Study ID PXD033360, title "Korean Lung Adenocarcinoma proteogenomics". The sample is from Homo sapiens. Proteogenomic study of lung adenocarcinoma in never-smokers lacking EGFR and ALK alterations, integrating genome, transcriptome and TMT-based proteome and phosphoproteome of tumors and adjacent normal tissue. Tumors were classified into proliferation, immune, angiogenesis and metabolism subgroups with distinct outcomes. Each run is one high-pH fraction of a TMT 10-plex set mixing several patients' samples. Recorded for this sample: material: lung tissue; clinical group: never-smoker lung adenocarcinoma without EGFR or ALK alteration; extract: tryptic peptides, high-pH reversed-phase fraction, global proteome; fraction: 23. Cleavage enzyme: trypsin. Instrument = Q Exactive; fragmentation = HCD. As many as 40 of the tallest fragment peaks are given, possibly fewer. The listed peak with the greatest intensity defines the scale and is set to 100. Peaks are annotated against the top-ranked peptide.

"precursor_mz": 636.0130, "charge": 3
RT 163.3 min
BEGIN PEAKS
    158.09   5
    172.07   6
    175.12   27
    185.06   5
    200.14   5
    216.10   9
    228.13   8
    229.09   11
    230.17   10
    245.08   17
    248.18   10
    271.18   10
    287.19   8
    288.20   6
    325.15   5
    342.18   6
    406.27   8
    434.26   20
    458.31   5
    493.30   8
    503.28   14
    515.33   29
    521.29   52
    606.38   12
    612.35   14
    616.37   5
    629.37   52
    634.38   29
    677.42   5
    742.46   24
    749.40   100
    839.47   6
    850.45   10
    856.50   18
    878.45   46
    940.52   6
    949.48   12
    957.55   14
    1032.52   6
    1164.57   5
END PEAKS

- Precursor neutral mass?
  Taking the proton mass 1.00728 off the m/z and then multiplying by 3 gives 1905.017 Da.

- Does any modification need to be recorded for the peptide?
  Yes, it has a TMT 6/10/11-plex tag on the N-terminus.

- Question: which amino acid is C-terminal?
  Residue: arginine (R).

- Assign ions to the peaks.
  749.40 b5, 629.37 y6, 521.29 b3, 878.45 b6, 515.33 y5, 634.38 b4, 175.12 y1, 742.46 y7, 434.26 b2, 856.50 y8, 245.08 int. DE, 612.35 y6-NH3, 957.55 y9, 503.28 b3-H2O, 606.38 a4, 949.48 b7, 229.09 int. NGG, 850.45 a6, 271.18 y2-NH3, 230.17 cleaved tag, 216.10 int. TN, 228.13 int. NL, 406.27 a2, 493.30 a3, 287.19 b1, 172.07 int. NG, 839.47 y8-NH3, 342.18 int. NLN, 1032.52 b8-H2O, 288.20 y2, 940.52 y9-NH3, 1164.57 b9, 200.14 int. NL-CO, 458.31 y4, 158.09 y1-NH3, 616.37 b4-H2O

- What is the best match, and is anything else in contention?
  {"(tmt)-GFSLDEATNLNGGLLR": "99%"}

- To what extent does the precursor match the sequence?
  Computed m/z 636.0126, giving +0.7 ppm error.